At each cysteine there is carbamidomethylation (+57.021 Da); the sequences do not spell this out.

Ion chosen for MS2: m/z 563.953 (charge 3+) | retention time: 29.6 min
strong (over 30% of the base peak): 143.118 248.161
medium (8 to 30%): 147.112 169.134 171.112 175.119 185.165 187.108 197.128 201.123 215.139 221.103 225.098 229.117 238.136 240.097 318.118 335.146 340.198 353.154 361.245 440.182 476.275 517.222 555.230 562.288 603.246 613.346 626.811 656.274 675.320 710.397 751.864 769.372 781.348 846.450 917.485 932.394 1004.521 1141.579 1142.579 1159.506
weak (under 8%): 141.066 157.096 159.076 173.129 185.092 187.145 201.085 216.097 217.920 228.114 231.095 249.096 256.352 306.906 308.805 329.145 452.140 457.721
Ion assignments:
147.112  y1
248.161  y2
361.245  y3
476.275  y4
846.450  y7
917.485  y8
1004.521  y9
1141.579  y10
171.112  b2
562.288  y10-H2O++
626.811  y11-NH3++
751.864  y13-NH3++
143.118  a2
141.066  internal-SA-H2O
159.076  internal-SA
187.145  internal-LT-CO
197.128  internal-LT-H2O
201.085  internal-AE
201.123  internal-LD-CO
215.139  internal-LT
216.097  internal-SQ
225.098  internal-HS
229.117  internal-LD
329.145  internal-AEQ
335.146  internal-SQH-H2O
353.154  internal-SQH
1142.579  y10 13C
Possible peptides:
- GLYSQHSAEQLDLTK (0.99)
Intensity explained: 59%
Bonds covered: 9 of 14
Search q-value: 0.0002
Protein match: ABC transporter ATP-binding protein ARB1 (MMYC01_206137, A0A175W1Z3)
Protein positions: 475-489
Species: Madurella mycetomatis
Cleavage: one end was not made by the enzyme

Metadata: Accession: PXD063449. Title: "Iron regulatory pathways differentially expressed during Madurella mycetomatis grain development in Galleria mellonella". The sample under study is from Madurella mycetomatis. Conditions of this sample: strain: MM55; material: mycelia; treatment: iron limitation; time: 7 days; medium: iron-deplete yeast nitrogen base with glucose and glutamine, pH 6.5; extract: SDS lysate, FASP tryptic digest. Proteins were digested with trypsin. Acquisition: HCD on Q Exactive.